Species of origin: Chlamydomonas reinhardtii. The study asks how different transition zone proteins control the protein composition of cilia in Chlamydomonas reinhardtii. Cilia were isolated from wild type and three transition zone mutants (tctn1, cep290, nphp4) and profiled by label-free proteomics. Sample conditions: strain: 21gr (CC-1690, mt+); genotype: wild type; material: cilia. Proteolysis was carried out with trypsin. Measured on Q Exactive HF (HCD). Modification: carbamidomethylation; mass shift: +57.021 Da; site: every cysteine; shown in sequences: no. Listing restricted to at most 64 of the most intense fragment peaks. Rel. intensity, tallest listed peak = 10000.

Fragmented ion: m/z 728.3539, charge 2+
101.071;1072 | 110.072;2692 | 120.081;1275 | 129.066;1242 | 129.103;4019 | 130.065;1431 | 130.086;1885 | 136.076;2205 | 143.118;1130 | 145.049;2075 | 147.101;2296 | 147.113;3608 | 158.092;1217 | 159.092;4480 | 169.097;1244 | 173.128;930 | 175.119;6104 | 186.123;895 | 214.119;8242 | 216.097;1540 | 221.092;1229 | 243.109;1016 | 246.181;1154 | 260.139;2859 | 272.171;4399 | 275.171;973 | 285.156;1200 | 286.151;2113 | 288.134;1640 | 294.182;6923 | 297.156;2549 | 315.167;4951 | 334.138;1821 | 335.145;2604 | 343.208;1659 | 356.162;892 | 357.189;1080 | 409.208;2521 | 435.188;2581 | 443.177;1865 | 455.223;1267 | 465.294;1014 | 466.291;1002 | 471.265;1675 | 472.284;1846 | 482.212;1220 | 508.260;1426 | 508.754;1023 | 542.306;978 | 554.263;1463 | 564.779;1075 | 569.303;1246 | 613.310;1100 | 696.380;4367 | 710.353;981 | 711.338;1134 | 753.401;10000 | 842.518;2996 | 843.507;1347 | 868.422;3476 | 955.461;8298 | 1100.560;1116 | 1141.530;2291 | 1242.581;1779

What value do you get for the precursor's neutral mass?
Subtract 1.00728 from the m/z and multiply the result by 2: 1454.693 Da.

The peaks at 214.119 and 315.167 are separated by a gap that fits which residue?
Spacing 101.048 -> threonine (T), residue mass 101.048.

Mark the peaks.
- 101.071: Imm-Q
- 129.066: int GA
- 158.092: y1-17
- 159.092: Imm-W
- 169.097: int AP
- 175.119: y1
- 186.123: a2
- 214.119: b2
- 216.097: int NT
- 260.139: int TW-28
- 272.171: y2
- 288.134: int TW
- 297.156: b3-18
- 315.167: b3
- 343.208: y3
- 471.265: y4
- 542.306: y5
- 696.380: y7
- 753.401: y8
- 868.422: y9
- 955.461: y10
- 1141.530: y11
- 1242.581: y12

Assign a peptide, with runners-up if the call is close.
VNTWSDGPGAQAPR, 99%

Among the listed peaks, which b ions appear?
b2 and b3.

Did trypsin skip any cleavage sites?
The peptide contains none.